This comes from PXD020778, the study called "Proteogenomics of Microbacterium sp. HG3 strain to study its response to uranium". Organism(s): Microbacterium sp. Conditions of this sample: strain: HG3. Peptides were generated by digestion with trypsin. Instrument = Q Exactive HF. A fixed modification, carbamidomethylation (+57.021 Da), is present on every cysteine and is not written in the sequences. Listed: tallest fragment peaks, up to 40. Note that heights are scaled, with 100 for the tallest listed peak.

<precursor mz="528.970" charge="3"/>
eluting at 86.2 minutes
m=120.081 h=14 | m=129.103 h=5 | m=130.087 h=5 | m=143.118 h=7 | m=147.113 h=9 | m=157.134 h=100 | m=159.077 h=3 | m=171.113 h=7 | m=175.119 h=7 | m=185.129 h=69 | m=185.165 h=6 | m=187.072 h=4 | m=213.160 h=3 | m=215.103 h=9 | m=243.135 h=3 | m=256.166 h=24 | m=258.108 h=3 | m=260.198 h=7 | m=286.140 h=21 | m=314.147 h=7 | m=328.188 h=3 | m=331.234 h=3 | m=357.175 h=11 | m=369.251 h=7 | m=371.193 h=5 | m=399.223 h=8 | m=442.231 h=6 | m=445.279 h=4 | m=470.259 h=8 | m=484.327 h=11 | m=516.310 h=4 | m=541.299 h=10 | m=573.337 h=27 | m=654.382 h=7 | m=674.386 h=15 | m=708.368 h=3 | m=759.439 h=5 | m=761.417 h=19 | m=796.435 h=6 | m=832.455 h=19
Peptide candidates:
1) ALAIVDAVASTGANALK - 0.99
Mods: none | Formula: C69H121N19O23 | Calculated mass: 1583.8883 Da | Share of listed intensity explained: 84% | Stretches of unproven order: A1-L2, V5-A7
Marked peaks: 129.103 y1-H2O+; 130.087 y1-NH3+; 143.118 internal AV-CO; 147.113 y1+; 157.134 a2+; 159.077 internal AS; 171.113 internal AV; 185.129 b2+; 185.165 internal IV-CO; 187.072 internal DA; 213.160 internal IV; 215.103 internal VD; 256.166 b3+; 260.198 y2+; 286.140 internal VDA; 314.147 internal GANA; 328.188 internal IVD; 331.234 y3+; 357.175 internal DAVA; 369.251 b4+; 399.223 internal AIVD; 445.279 y4+; 516.310 y5+; 573.337 y6+; 654.382 b7+; 674.386 y7+; 761.417 y8+; 832.455 y9+